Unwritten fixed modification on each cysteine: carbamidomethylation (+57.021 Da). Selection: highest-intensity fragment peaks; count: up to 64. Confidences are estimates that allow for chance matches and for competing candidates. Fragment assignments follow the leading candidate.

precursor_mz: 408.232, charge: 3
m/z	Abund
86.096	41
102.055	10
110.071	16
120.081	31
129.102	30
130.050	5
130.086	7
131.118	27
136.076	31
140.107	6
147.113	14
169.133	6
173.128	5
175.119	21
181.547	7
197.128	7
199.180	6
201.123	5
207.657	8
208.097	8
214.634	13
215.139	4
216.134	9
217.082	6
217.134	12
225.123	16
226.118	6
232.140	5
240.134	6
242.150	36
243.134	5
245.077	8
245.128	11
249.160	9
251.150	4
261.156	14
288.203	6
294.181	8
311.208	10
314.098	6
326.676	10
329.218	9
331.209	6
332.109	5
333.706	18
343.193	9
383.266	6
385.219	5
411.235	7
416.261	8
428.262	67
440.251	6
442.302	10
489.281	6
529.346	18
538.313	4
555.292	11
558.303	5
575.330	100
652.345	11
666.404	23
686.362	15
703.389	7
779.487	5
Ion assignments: imm(L/I) at 86.096, imm(E) at 102.055, imm(F) at 120.081, y1-H2O at 129.102, y1-NH3 at 130.086, y1 at 147.113, b2 at 216.134, y2 at 261.156, b3-H2O at 311.208, y5²⁺ at 326.676, b3 at 329.218, b4 at 442.302, y4 at 555.292, y5 at 652.345
Possible sequences:
1. SKLIEPFFNK | 99%
Mods: none | Formula: C59H91N13O15 | Bond coverage: 7 of 9 | Protein: Poly(A)-specific ribonuclease PARN (PARN, O95453) | Protein positions: 412-421

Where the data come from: The study covers Escherichia coli and Homo sapiens. Recorded for this sample: strain: A549; material: cells; treatment: 4% formaldehyde fixation; dose: 1 mM labeling reagent; time: 30 min labeling; medium: Ham's F-12K with 10% FBS. Peptides were generated by digestion with trypsin. How were the spectra acquired? On Orbitrap Eclipse, using HCD.